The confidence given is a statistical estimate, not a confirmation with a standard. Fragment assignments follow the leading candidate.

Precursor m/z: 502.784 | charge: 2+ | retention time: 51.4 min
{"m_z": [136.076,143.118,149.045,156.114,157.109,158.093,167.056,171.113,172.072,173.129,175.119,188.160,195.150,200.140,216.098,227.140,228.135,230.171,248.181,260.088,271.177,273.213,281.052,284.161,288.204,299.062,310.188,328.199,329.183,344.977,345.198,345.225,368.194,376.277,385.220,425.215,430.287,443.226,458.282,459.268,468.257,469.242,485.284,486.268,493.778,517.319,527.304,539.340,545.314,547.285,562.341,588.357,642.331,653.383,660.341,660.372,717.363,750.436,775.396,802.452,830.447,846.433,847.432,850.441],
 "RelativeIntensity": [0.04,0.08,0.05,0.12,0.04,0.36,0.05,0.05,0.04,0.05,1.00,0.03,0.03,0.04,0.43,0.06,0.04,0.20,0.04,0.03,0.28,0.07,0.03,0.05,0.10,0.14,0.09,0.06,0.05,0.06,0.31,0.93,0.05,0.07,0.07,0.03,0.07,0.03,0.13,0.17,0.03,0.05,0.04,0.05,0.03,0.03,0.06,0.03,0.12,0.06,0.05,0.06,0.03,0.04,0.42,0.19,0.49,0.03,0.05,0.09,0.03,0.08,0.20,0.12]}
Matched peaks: 143.118 is internal-GL-CO | 157.109 is y1-H2O | 158.093 is y1-NH3 | 171.113 is internal-GL | 175.119 is y1 | 230.171 is cleaved tag | 260.088 is internal-SDG | 271.177 is y2-NH3 | 288.204 is y2 | 328.199 is y3-NH3 | 345.198 is b1 | 345.225 is y3 | 430.287 is a2 | 443.226 is y4-NH3 | 458.282 is b2 | 493.778 is parent-H2O²⁺ | 517.319 is a3 | 527.304 is b3-H2O | 545.314 is b3 | 547.285 is y5 | 642.331 is b4-H2O | 660.341 is b4 | 660.372 is y6 | 717.363 is b5 | 802.452 is a6 | 830.447 is b6
Candidate: (+229.16)-DLSDGLR
P(correct): 99%
Other contenders: none
Elemental formula: C39[13C]4H74N11[15N]O15; Calculated monoisotopic mass: 1003.5501 Da; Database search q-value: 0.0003; Residues the ladder does not order: none

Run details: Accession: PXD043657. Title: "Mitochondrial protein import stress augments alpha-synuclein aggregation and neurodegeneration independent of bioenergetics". Source organism: Mus musculus. The sample: material: spinal cord, Triton X-100 insoluble fraction; extract: 0.5% Triton X-100 insoluble fraction. The proteins were cleaved with trypsin. Analysis was carried out on Orbitrap Fusion Lumos.